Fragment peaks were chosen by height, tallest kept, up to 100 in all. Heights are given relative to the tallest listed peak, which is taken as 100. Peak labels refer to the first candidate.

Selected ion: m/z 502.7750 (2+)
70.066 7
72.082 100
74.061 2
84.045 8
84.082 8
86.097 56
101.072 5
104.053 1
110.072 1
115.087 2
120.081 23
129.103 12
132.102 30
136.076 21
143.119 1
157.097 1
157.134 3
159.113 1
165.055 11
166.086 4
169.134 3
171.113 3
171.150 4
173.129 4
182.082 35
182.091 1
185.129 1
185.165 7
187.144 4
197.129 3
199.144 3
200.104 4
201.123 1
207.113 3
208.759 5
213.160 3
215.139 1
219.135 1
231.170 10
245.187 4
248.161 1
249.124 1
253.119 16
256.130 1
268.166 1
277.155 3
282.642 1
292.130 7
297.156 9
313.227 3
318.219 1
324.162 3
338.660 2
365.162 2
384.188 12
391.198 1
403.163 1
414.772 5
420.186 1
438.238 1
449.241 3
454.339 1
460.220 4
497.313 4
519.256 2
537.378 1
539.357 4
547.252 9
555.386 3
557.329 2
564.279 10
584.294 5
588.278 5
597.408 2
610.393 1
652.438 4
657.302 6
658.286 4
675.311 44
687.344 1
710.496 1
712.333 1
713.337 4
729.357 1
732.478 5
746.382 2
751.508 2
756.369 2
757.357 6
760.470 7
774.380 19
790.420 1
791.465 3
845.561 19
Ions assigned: 132.102: y1 +L, 231.170: y2 +V, 256.130: b3 +SPA, 384.188: b4 +Q, 547.252: b5 +Y, 675.311: b6 +Q, 774.380: b7 +V, 657.302: b6-H2O, 658.286: b6-NH3, 756.369: b7-H2O, 757.357: b7-NH3, 157.097: a2, 519.256: a5, 746.382: a7, 171.150: int VV-CO, 199.144: int VV, 200.104: int AQ, 292.130: int QY, 297.156: int PAQ, 391.198: int YQV, 420.186: int QYQ, 460.220: int PAQY, 588.278: int PAQYQ, 687.344: int PAQYQV, 70.066: immonium P, 72.082: immonium V, 84.045: immonium Q-NH3, 86.097: immonium L/I, 101.072: immonium Q, 136.076: immonium Y
Ranked matches:
* SPAQYQVVL	near certain
Mods: none
Chemical formula: C46H73N11O14
Monoisotopic mass: 1003.5338 Da
Precursor error: +1.6 ppm
Bonds covered: 6 of 8
Protein match: Nicotinate phosphoribosyltransferase (NAPRT, Q6XQN6)
Measured neutral mass: 1003.535 Da
Residues whose order the peaks leave open: S1-A3
Probably mixed in: VLKLTPVAY, charge 2, m/z 502.31; its peaks: 182.082: y1, 213.160: b2, 253.119: y2, 449.241: y4, 454.339: b4, 555.386: b5, 652.438: b6, 751.508: b7, 791.465: y7

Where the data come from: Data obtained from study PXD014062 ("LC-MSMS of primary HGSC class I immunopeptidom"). organism=Homo sapiens. Survey of the MHC class I immunopeptidome of primary high-grade serous ovarian cancer tumors to find tumor-specific antigens, including those from non-exonic and aberrantly expressed sequences. Each tumor was analysed separately, with some tumors injected twice; there are no treatment or control groups. Proteolytic digestion was not part of the sample preparation. Note that the instrument was Q Exactive HF.